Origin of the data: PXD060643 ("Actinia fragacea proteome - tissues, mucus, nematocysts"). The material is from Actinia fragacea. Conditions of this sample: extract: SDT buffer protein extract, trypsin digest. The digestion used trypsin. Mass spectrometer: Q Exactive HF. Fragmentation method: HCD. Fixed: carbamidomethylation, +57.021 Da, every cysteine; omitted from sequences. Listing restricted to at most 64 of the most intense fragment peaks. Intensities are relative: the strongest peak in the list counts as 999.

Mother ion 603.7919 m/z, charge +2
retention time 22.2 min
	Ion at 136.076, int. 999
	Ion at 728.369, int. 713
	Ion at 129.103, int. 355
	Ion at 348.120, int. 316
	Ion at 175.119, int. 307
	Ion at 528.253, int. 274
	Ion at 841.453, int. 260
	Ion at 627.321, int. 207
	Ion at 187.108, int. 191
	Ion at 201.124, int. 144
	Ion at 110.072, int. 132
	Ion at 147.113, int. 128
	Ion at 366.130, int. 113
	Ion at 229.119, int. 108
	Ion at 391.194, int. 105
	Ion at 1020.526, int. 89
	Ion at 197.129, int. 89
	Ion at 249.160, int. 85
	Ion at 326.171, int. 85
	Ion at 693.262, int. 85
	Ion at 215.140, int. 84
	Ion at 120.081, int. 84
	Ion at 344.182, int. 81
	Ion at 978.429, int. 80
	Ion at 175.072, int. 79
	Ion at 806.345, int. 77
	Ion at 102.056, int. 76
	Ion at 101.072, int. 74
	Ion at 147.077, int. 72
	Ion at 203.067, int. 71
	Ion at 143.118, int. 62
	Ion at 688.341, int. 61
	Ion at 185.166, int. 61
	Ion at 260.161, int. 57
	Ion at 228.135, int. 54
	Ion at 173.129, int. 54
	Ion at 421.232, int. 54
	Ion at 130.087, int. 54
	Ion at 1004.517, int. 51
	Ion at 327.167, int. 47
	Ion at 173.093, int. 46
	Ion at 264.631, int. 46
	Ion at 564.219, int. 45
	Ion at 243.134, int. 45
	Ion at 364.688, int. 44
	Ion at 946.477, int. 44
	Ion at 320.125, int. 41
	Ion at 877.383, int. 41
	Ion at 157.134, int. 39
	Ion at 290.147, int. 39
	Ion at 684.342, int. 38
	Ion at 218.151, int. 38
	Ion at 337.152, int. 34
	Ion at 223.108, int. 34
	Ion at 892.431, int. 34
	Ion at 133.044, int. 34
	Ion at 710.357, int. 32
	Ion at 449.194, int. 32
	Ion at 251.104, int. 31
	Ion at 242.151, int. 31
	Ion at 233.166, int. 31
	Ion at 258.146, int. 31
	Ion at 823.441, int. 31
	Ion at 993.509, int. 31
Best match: DSYITVHTDR
Confidence: 99%
Also possible: n/a
Calculated mass: 1205.5677 Da
Mass error: +1.3 ppm
Share of listed intensity explained: 61%
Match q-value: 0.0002
Fragment assignments: 175.12 [y1] | 290.15 [y2] | 391.19 [y3] | 528.25 [y4] | 627.32 [y5] | 728.37 [y6] | 364.69 [y6^2+] | 841.45 [y7] | 421.23 [y7^2+] | 1004.52 [y8] | 203.07 [b2] | 366.13 [b3] | 710.36 [y6-H2O] | 823.44 [y7-H2O] | 348.12 [b3-H2O] | 175.07 [a2] | 173.13 [int. TV-CO] | 197.13 [int. IT-H2O] | 201.12 [int. TV] | 215.14 [int. IT] | 223.11 [int. SY-CO] | 251.10 [int. SY] | 110.07 [Imm-H] | 136.08 [Imm-Y]